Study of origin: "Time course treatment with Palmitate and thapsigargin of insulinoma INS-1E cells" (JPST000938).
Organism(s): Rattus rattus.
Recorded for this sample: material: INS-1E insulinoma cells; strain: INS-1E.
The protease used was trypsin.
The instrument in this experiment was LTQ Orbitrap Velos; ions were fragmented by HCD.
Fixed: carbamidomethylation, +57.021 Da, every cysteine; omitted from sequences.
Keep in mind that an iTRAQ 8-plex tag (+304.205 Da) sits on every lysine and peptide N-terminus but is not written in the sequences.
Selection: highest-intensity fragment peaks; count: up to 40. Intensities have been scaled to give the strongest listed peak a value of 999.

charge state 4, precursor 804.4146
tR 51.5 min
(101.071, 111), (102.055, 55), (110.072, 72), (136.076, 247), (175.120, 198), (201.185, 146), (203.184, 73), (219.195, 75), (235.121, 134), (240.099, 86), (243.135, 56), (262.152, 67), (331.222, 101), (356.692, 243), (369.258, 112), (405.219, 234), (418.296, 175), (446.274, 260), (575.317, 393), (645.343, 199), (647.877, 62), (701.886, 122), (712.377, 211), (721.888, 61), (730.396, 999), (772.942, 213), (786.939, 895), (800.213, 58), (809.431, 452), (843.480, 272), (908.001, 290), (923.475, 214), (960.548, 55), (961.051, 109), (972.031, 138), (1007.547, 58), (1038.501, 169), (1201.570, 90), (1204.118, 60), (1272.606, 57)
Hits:
#1 LNQSQREELGLIEQAYDNPHEALSR (99%)
Mods: only the fixed ones
Chemical formula: C130[13C]7H220N41[15N]O47
Precursor mass error: -0.9 ppm
Intensity explained: 85%
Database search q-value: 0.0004
Measured neutral mass: 3213.629 Da
Stretches of unproven order: N2-E8, A22-L23
Fragment ions: 101.071 is immonium Q; 102.055 is immonium E; 110.072 is immonium H; 136.076 is immonium Y; 175.120 is y1; 235.121 is PH internal; 243.135 is EL internal; 262.152 is y2; 356.692 is y6++; 405.219 is y7++; 418.296 is b1; 446.274 is y4; 575.317 is y5; 645.343 is b8++; 701.886 is b9++; 712.377 is y6; 721.888 is b10-NH3++; 730.396 is b10++; 786.939 is b11++; 809.431 is y7; 843.480 is b12++; 908.001 is b13++; 923.475 is y8; 972.031 is b14++; 1007.547 is b15++; 1038.501 is y9; 1201.570 is y10; 1272.606 is y11